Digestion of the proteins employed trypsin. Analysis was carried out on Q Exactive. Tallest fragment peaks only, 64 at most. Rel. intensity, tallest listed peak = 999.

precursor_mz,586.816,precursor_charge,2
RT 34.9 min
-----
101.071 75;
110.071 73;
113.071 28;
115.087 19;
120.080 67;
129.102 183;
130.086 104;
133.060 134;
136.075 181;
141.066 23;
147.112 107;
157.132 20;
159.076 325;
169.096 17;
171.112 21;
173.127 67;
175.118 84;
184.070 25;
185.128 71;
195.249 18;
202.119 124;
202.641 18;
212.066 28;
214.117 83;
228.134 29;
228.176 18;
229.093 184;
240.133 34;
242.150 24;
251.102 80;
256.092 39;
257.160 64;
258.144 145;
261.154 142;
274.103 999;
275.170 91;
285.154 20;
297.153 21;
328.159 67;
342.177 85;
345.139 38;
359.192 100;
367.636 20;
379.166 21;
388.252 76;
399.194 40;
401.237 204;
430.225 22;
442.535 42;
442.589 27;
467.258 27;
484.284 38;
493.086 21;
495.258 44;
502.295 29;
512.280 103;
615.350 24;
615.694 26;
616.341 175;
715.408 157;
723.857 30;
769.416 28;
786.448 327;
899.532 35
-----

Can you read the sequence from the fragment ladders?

The precursor, m/z 586.816 with charge state 2+, has neutral mass 1171.617 Da.

From a start of water plus a proton (19.018), the y ions read from the C-terminal end:
y1 147.112: +128.094 = K
y2 275.170: +128.058 = Q
y3 388.252: +113.082 = L/I
y4 502.295: +114.043 = N
y5 616.341: +114.046 = N
y6 715.408: +99.067 = V
y7 786.448: +71.040 = A
y8 899.532: +113.084 = L/I
From the last y ion to the whole peptide (MH+): 273.09 = possibly S + W

b series, N-terminal residue first, counted from a proton (1.007):
b2 159.076: +158.069 = possibly A + S, or G + T
b3 274.103: +115.027 = D

Combined: [158.069]DLAVNNLQK. These steps give only the mass of each gap. I and L are not distinguished.

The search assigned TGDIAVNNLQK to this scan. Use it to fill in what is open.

158.069: TG, 158.069 by calculation
Whole peptide: calculated 1171.620 Da, measured 1171.617.

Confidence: 99%
Fragment matches: imm(Q) at 101.07 | y1-H2O at 129.10 | y1-NH3 at 130.09 | b2-H2O at 141.07 | y1 at 147.11 | int. IA-CO at 157.13 | b2 at 159.08 | int. AV at 171.11 | int. IA at 185.13 | int. VN at 214.12 | int. NL at 228.13 | int. NN at 229.09 | int. LQ at 242.15 | b3-H2O at 256.09 | y2-H2O at 257.16 | y2-NH3 at 258.14 | b3 at 274.10 | y2 at 275.17 | int. AVN at 285.15 | int. VNN at 328.16 | int. NNL at 342.18 | y3 at 388.25 | int. AVNN at 399.19 | y4-H2O at 484.28 | y4 at 502.30 | y5 at 616.34 | y6 at 715.41 | y7-NH3 at 769.42 | y7 at 786.45 | y8 at 899.53